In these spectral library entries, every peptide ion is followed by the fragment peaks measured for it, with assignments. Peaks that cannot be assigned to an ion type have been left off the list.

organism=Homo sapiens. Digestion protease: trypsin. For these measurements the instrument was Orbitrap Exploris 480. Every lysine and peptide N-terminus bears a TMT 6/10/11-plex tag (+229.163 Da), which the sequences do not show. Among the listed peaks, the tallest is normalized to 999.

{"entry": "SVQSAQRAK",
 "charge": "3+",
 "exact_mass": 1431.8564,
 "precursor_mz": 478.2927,
 "ions": [[230.170,867,"intact tag"],[289.207,79,"a1"],[317.202,290,"b1"],[376.276,345,"y1"],[388.275,144,"a2"],[416.271,456,"b2"],[447.313,584,"y2"],[516.333,71,"a3"],[544.328,460,"b3"],[586.388,273,"y3-17"],[613.350,373,"b4-18"],[631.362,647,"b4"],[674.402,100,"a5"],[702.398,207,"b5"],[714.445,176,"y4-17"],[785.482,101,"y5-17"],[830.459,88,"b6"],[872.517,168,"y6-17"],[986.556,163,"b7"],[1000.573,71,"y7-17"],[1017.599,208,"y7"],[1116.669,173,"y8"],[1432.860,999,"precursor"]]}
Posterior probability: 99%

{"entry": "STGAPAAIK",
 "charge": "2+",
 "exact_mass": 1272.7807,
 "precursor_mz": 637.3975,
 "ions": [[230.170,999,"intact tag"],[240.134,174,"internal APA"],[289.207,122,"a1"],[317.202,205,"b1"],[376.275,460,"y1"],[390.255,88,"a2"],[418.250,140,"b2"],[475.271,390,"b3"],[489.359,190,"y2"],[518.313,399,"a4"],[546.308,550,"b4"],[560.396,214,"y3"],[631.435,80,"y4"],[643.361,82,"b5"],[686.404,115,"a6"],[714.398,336,"b6"],[728.486,568,"y5"],[757.440,106,"a7"],[785.435,346,"b7"],[856.546,83,"y7"],[898.520,104,"b8"],[1273.787,446,"precursor"]]}
Posterior probability: 99%

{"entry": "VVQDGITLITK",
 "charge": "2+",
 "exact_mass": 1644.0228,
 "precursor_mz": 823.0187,
 "ions": [[230.170,999,"intact tag"],[301.244,349,"a1"],[329.239,489,"b1"],[376.276,171,"y1"],[400.311,56,"a2"],[428.307,242,"b2"],[477.324,263,"y2"],[556.366,113,"b3"],[590.407,175,"y3"],[671.393,355,"b4"],[703.490,102,"y4"],[728.414,267,"b5"],[804.539,145,"y5"],[813.503,134,"a6"],[841.497,195,"b6"],[924.533,115,"b7-18"],[942.545,217,"b7"],[974.647,104,"y7"],[1037.617,57,"b8-18"],[1055.630,98,"b8"],[1168.716,40,"b9"],[1645.037,116,"precursor"]]}
Posterior probability: 99%

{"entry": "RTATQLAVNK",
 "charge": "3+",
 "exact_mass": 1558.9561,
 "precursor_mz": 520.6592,
 "ions": [[230.170,893,"intact tag"],[376.275,324,"y1"],[470.292,102,"b2-17"],[473.292,105,"y2-17"],[490.318,611,"y2"],[541.329,187,"b3-17"],[589.387,334,"y3"],[631.409,170,"a4"],[641.395,135,"b4-18"],[642.376,169,"b4-17"],[659.404,187,"b4"],[660.423,340,"y4"],[759.467,767,"a5"],[769.447,99,"b5-18"],[770.436,285,"b5-17"],[773.510,75,"y5"],[787.462,999,"b5"],[872.551,708,"a6"],[883.519,95,"b6-17"],[900.547,427,"b6"],[943.588,323,"a7"],[954.557,67,"b7-17"],[971.584,378,"b7"]]}
Posterior probability: 99%

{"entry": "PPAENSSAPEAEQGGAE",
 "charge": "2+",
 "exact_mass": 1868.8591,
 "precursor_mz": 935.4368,
 "ions": [[148.059,252,"y1"],[186.085,167,"internal QG"],[199.106,245,"internal PE-28"],[201.085,149,"y2-18"],[219.095,132,"y2"],[227.100,566,"internal PE"],[230.168,550,"intact tag"],[243.106,63,"internal QGG"],[258.105,74,"y3-18"],[298.136,407,"internal PAE"],[315.126,46,"y4-18"],[327.219,56,"b1"],[427.178,152,"internal PEAE"],[443.183,102,"y5-18"],[467.313,89,"a3"],[495.307,222,"b3"],[555.235,62,"internal PEAEQ"],[596.353,97,"a4"],[624.348,436,"b4"],[710.397,84,"a5"],[738.390,343,"b5"],[797.428,222,"a6"],[807.410,152,"b6-18"],[825.422,362,"b6"],[884.458,494,"a7"],[894.442,435,"b7-18"],[912.452,945,"b7"],[955.495,740,"a8"],[965.478,263,"b8-18"],[983.489,999,"b8"],[1181.589,169,"a10"],[1209.582,268,"b10"],[1252.624,42,"a11"],[1280.617,113,"b11"],[1381.658,45,"a12"],[1409.659,91,"b12"]]}
Posterior probability: 99%